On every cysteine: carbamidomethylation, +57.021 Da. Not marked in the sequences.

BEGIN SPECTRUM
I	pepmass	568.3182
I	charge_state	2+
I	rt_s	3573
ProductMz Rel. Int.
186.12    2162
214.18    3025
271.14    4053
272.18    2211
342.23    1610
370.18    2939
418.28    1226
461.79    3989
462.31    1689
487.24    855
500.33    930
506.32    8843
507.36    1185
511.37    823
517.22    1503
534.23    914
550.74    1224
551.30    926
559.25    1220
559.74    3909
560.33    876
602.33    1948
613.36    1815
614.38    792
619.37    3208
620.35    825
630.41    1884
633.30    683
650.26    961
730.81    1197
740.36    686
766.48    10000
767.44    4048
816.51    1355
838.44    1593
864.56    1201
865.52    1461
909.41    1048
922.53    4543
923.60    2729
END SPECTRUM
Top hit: NVGVFLPHPR
Posterior probability: 99%
Other possibilities: n/a
Monoisotopic mass: 1134.6298 Da | Intensity explained: 81% | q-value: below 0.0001 | Measured neutral mass: 1134.622 Da | Order not shown by the fragments: P7-H8, P9-R10
Peak labels:
272.18  y2
506.32  y4
619.37  y5
766.48  y6
865.52  y7
922.53  y8
461.79  y8++
511.37  y9++
214.18  b2
271.14  b3
370.18  b4
517.22  b5
630.41  b6
864.56  b8
500.33  b5-NH3
613.36  b6-NH3
186.12  a2
342.23  a4
602.33  y5-NH3 or a6
559.74  prec-H2O++
507.36  y4 13C
614.38  b6-NH3 13C
620.35  y5 13C
767.44  y6 13C
923.60  y8 13C

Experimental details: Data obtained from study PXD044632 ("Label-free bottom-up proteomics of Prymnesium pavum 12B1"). Species sampled: Prymnesium parvum. Protease for the digest: trypsin. Note that the data were acquired on Orbitrap Fusion with CID fragmentation. Expect fragment mass errors of up to 0.5 m/z.